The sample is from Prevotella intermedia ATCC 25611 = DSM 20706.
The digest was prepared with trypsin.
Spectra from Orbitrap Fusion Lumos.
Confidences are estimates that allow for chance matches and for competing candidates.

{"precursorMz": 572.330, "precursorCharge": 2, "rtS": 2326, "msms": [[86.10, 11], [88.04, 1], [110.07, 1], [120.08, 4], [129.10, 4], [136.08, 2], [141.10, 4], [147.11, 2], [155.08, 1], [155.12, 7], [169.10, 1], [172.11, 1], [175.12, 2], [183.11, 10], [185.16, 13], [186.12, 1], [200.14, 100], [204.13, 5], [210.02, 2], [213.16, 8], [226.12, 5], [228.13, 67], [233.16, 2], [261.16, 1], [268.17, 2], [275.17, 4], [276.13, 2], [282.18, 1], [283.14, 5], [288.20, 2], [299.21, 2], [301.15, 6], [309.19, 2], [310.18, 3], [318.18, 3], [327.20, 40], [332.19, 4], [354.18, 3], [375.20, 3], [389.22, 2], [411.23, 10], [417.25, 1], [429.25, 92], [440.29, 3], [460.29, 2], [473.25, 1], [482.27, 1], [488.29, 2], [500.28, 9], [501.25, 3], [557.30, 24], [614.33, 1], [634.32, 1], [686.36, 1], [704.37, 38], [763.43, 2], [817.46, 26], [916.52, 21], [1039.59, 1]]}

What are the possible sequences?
{"NIVIFGAPGAGK": "99%"}

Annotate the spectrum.
200.14 → a2
429.25 → y5
228.13 → b2
327.20 → b3
704.37 → y8
817.46 → y9
557.30 → y7
916.52 → y10
185.16 → int(IV-CO)
86.10 → imm L/I
500.28 → y6
213.16 → int(IV)
226.12 → int(GAP)
204.13 → y2
283.14 → int(GAPG)
129.10 → y1-H2O
275.17 → y3
141.10 → int(AP-CO)
332.19 → y4
120.08 → imm F
440.29 → b4
310.18 → b3-NH3
318.18 → int(IFG)
299.21 → a3
309.19 → b3-H2O
147.11 → y1
389.22 → int(IFGA)
233.16 → int(IF-CO)
276.13 → int(FGA)
261.16 → int(IF)
417.25 → int(VIFG)
169.10 → int(AP)
186.12 → y2-H2O
155.08 → int(PG)

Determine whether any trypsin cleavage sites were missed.
Missed cleavages: none.

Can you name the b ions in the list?
b2, b3 and b4.